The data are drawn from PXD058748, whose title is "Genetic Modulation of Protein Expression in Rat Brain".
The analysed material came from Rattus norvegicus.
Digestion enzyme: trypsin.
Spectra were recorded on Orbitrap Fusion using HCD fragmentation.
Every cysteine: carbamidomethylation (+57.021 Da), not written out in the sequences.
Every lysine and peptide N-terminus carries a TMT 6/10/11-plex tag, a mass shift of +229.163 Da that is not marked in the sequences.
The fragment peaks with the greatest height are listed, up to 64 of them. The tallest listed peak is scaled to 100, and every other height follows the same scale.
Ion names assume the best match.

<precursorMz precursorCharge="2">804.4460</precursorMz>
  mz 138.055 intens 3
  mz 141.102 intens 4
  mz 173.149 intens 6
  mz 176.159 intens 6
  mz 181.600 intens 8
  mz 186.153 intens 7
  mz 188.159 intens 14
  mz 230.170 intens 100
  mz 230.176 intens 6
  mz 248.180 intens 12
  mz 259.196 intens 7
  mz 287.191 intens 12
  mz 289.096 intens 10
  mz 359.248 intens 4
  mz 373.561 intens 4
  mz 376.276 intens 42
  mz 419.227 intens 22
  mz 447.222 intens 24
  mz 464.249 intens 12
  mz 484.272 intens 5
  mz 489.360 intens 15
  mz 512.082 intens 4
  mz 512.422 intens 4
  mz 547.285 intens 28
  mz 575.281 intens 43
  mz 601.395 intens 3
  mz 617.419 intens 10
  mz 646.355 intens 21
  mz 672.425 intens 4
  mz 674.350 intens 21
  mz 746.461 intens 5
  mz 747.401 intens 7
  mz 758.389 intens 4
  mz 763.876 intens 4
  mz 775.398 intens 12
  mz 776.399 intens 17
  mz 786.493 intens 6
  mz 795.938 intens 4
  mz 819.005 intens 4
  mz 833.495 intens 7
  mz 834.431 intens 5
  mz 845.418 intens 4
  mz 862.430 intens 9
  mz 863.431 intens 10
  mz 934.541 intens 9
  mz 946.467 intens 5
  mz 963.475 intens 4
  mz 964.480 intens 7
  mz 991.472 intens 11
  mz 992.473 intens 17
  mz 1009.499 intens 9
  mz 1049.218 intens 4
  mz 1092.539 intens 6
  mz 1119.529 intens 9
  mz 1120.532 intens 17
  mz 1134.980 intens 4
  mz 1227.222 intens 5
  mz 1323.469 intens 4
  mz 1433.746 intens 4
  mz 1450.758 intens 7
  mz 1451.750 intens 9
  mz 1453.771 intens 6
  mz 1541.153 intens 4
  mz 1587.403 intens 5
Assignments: whole tag 230.170, a1 259.196, b1 287.191, internal-CQ 289.096, y1-NH3 359.248, y1 376.276, a2 419.227, b2 447.222, y2 489.360, a3 547.285, b3 575.281, y3 617.419, a4 646.355, b4 674.350, y4 746.461, a5 747.401, b5 775.398, precursor-NH3^2 795.938, y5 833.495, a6 834.431, b6 862.430, y6 934.541, a7 963.475, b7 991.472, b8 1119.529
Putative peptide: GCQVTSEQIK (almost certain, 99%)
Molecular formula: C62[13C]8H120N16[15N]2O22S
Calculated mass: 1606.8754 Da
Error: +1.2 ppm
Matched intensity: 62%
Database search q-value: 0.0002
Precursor neutral mass: 1606.877 Da
Order not shown by the fragments: none